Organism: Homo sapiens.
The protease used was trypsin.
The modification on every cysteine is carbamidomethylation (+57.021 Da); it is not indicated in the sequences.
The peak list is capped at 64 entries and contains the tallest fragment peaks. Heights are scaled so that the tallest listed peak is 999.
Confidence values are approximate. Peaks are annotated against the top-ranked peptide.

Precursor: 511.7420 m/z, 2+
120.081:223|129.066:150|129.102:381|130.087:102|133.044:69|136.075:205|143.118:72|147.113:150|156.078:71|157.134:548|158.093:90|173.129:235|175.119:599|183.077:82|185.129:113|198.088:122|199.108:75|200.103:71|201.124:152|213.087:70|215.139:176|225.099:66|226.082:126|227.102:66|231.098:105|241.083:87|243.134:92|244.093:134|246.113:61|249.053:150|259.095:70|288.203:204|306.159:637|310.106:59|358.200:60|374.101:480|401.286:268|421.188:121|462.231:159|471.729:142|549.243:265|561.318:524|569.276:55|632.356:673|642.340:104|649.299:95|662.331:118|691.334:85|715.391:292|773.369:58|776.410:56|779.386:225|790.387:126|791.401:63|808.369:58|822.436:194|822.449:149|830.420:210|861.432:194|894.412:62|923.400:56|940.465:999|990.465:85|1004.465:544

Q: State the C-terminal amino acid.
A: The residue is arginine (R).

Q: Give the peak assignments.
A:
y1	175.119
y2	288.203
y3	401.286
y4	561.318
y5	632.356
y6	779.386
y7	894.412
b2	244.093
y1-NH3	158.093
y6-CH4SO	715.391
y7-CH4SO	830.420
b2-H2O	226.082
b3-NH3	374.101
imm. C(cam)	133.044

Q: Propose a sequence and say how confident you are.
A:
#1 QDM[+15.9949]ACLIR	0.99

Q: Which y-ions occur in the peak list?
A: y1, y2, y3, y4, y5, y6 and y7.

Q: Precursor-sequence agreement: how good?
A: The theoretical value, m/z 511.7415, yields a relative error of +0.9 ppm.